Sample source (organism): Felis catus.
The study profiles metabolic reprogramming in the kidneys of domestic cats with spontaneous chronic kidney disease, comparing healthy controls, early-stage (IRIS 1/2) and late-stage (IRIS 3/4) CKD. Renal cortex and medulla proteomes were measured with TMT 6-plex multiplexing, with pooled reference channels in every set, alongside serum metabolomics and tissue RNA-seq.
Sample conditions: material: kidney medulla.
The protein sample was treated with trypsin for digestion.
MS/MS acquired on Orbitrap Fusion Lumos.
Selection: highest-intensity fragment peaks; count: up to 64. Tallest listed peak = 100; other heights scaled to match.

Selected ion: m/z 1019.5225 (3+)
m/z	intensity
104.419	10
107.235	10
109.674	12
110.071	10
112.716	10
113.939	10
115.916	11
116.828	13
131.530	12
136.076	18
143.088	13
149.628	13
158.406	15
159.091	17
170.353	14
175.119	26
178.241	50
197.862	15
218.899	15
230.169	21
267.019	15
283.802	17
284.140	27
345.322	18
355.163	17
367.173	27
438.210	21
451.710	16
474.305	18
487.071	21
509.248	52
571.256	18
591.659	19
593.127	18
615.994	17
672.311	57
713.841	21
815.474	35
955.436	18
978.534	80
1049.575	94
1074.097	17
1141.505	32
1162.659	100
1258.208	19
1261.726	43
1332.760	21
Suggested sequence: ASHAAAYPWEGVNALDAAVLAYNNLSVLR - high
Elemental formula: C138H210N38O41
Calculated mass: 3055.5516 Da
Matched intensity: 61%
Protein: Xaa-Arg dipeptidase (PM20D2, A0ABI7XM68)
Neutral mass: 3055.546 Da
Peak labels:
104.419	10	?
107.235	10	?
109.674	12	?
110.071	10	immonium H
112.716	10	?
113.939	10	?
115.916	11	?
116.828	13	?
131.530	12	?
136.076	18	immonium Y
143.088	13	?
149.628	13	?
158.406	15	?
159.091	17	immonium W
170.353	14	?
175.119	26	y1
178.241	50	?
197.862	15	?
218.899	15	?
230.169	21	?
267.019	15	?
283.802	17	?
284.140	27	internal PW
345.322	18	?
355.163	17	?
367.173	27	b4
438.210	21	b5
451.710	16	?
474.305	18	y4
487.071	21	?
509.248	52	b6
571.256	18	b11^2
591.659	19	?
593.127	18	?
615.994	17	?
672.311	57	b7
713.841	21	?
815.474	35	y7
955.436	18	b9
978.534	80	y8
1049.575	94	y9
1074.097	17	?
1141.505	32	b11
1162.659	100	y10
1258.208	19	?
1261.726	43	y11
1332.760	21	y12